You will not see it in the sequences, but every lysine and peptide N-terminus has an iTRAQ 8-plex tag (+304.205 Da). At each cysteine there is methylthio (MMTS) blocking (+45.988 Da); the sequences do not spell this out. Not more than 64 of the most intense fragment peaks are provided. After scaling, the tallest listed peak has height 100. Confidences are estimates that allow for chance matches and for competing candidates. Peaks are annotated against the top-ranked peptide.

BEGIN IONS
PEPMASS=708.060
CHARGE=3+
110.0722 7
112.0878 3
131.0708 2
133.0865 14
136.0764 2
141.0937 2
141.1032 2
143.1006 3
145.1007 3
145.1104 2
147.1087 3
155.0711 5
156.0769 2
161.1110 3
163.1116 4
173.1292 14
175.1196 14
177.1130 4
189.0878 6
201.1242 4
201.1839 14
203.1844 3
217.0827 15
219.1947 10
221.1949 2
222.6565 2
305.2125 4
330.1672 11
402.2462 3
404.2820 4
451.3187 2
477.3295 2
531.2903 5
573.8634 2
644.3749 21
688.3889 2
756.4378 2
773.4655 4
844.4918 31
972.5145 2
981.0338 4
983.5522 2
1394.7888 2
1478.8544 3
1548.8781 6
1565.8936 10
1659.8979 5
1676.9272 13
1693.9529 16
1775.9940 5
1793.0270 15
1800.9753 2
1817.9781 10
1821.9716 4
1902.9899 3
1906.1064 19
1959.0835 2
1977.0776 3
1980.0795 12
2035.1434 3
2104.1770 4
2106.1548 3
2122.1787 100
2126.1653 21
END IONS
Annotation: no assignments
Proposed peptides: no reliable match
Precursor neutral mass: 2121.158 Da

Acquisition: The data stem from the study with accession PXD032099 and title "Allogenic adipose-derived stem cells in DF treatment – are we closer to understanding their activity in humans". Source species: Homo sapiens. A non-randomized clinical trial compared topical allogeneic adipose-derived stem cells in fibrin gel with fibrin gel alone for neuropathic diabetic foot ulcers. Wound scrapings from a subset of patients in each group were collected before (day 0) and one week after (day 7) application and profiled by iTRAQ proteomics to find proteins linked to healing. Conditions of this sample: material: wound scraping; clinical group: neuropathic diabetic foot ulcer. Proteins were proteolysed with trypsin. Data were collected on Q Exactive. These are deconvoluted peaks, so an ion of higher charge, the precursor included, can appear at its 1+ m/z.